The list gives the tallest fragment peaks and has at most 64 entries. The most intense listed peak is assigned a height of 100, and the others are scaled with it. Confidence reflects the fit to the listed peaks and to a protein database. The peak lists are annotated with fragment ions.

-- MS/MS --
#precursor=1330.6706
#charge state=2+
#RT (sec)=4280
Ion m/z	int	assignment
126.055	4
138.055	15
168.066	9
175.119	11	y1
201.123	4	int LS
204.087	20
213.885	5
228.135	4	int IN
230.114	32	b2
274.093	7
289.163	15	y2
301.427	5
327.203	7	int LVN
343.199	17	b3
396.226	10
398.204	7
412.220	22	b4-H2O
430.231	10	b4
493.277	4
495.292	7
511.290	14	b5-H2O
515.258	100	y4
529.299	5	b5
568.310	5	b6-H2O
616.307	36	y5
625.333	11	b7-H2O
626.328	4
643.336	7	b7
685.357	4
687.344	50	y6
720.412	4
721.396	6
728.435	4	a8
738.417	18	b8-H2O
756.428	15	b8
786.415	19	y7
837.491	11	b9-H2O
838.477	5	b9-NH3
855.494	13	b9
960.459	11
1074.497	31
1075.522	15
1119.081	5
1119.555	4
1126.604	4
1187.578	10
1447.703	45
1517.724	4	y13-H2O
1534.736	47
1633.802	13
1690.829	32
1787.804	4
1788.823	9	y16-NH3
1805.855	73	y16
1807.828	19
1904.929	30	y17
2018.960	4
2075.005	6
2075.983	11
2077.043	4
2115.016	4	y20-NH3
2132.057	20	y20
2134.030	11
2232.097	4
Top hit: TQLSVGGLVNGVS(+27.99)PYINM(+15.99)VATPENR, moderate; TQLSVGGLVNGVS(+27.99)P(+15.99)YINMVATPENR, very low
Measured neutral mass: 2659.327 Da

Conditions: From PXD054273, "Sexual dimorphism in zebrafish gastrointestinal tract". Material from Danio rerio was analysed. Recorded for this sample: material: gastrointestinal tract. Protein cleavage by trypsin. Note that the data were acquired on Q Exactive HF with HCD fragmentation.